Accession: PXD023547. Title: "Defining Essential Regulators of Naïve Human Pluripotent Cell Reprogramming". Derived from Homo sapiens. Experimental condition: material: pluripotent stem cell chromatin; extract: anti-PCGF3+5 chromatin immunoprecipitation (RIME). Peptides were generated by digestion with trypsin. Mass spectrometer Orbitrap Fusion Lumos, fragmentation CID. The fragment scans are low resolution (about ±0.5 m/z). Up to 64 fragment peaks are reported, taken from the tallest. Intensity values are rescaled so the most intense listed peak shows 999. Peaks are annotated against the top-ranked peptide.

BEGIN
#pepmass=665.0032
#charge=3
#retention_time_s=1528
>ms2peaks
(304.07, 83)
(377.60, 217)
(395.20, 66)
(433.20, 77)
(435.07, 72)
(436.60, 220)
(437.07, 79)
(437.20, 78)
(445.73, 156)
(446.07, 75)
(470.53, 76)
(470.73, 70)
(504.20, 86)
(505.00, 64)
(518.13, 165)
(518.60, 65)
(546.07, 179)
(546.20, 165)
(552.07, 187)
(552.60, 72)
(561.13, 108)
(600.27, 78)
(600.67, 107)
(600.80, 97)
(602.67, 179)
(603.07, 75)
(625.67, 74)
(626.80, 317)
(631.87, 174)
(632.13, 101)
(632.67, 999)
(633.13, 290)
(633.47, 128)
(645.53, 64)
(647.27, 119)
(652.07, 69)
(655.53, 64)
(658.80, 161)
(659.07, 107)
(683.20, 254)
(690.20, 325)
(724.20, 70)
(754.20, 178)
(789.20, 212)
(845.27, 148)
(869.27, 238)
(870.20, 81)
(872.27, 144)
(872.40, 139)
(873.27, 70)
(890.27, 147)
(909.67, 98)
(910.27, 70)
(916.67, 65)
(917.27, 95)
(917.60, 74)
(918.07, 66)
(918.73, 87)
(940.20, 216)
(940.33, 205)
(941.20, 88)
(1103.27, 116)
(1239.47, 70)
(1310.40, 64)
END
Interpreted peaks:
m/z 304.07: y2
m/z 377.60: y5^2
m/z 433.20: b1
m/z 470.53: y7^2
m/z 504.20: b2
m/z 518.13: b7-H2O^2
m/z 546.07: y3
m/z 552.07: y8^2
m/z 561.13: b3
m/z 602.67: y9^2
m/z 652.07: y10^2
m/z 658.80: precursor-H2O^3
m/z 683.20: y4
m/z 690.20: b4
m/z 724.20: b11^2
m/z 754.20: y5
m/z 789.20: b5
m/z 845.27: b12^2
m/z 869.27: y6
m/z 870.20: y6 iso1
m/z 872.27: b6-H2O
m/z 890.27: b6
m/z 909.67: b13^2
m/z 940.20: y7
m/z 1103.27: y8
m/z 1239.47: b9
m/z 1310.40: b10
Ranked matches:
1) (+304.21)-QAGEVTYADAHK(+114.03)ER (confidence 0.90)
Modifications: a TMTpro tag on the N-terminus and glutarylation on K12; Elemental formula: C79[13C]7H134N22[15N]2O30; Precursor error: +0.2 ppm; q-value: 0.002; Protein's organism: Homo sapiens; Precursor neutral mass: 1991.988 Da